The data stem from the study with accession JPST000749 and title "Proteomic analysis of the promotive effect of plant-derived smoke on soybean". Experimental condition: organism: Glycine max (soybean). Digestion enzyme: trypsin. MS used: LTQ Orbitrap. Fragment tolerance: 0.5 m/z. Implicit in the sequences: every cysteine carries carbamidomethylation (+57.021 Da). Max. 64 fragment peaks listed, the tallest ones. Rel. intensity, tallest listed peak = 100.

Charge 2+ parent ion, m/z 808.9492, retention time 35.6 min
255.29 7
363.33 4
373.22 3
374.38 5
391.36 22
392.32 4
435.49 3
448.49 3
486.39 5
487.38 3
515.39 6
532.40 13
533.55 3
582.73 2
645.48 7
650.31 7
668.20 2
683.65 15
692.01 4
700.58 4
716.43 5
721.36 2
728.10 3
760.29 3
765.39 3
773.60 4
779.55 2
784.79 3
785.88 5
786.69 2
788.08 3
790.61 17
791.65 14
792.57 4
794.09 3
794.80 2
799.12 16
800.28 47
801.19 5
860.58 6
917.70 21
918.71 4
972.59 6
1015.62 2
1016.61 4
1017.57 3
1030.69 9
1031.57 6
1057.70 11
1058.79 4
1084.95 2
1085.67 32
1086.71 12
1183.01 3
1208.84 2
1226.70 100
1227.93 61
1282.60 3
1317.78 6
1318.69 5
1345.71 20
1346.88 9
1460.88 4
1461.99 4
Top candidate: YARPVLGGSALPYPR
How sure: 0.99
Runners-up: none
Modified residues: none
Error: +0.2 ppm
Matched intensity: 61%
Bond coverage: 9 of 14
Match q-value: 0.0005
Measured neutral mass: 1615.884 Da
Order taken from the database: Y1-A2, P4-V5, G8-S9, P12-Y13, P14-R15
Ions assigned:
255.29 7 y2-NH3
363.33 4 a3
373.22 3 b3-H2O
374.38 5 b3-NH3
391.36 22 b3
392.32 4 b3 isotope
435.49 3 n/a
448.49 3 n/a
486.39 5 n/a
487.38 3 n/a
515.39 6 y4-NH3
532.40 13 y4
533.55 3 y4 isotope
582.73 2 n/a
645.48 7 y5
650.31 7 n/a
668.20 2 n/a
683.65 15 n/a
692.01 4 y13 2+
700.58 4 b6
716.43 5 y6
721.36 2 n/a
728.10 3 n/a
760.29 3 n/a
765.39 3 n/a
773.60 4 n/a
779.55 2 n/a
784.79 3 n/a
785.88 5 n/a
786.69 2 n/a
788.08 3 n/a
790.61 17 n/a
791.65 14 n/a
792.57 4 n/a
794.09 3 n/a
794.80 2 n/a
799.12 16 n/a
800.28 47 prec-H2O 2+
801.19 5 n/a
860.58 6 y8
917.70 21 y9
918.71 4 y9 isotope
972.59 6 b10
1015.62 2 n/a
1016.61 4 n/a
1017.57 3 n/a
1030.69 9 y10
1031.57 6 y10 isotope
1057.70 11 a11
1058.79 4 n/a
1084.95 2 n/a
1085.67 32 b11
1086.71 12 b11 isotope
1183.01 3 n/a
1208.84 2 y12-H2O
1226.70 100 y12
1227.93 61 n/a
1282.60 3 n/a
1317.78 6 n/a
1318.69 5 n/a
1345.71 20 b13
1346.88 9 b13 isotope
1460.88 4 n/a
1461.99 4 n/a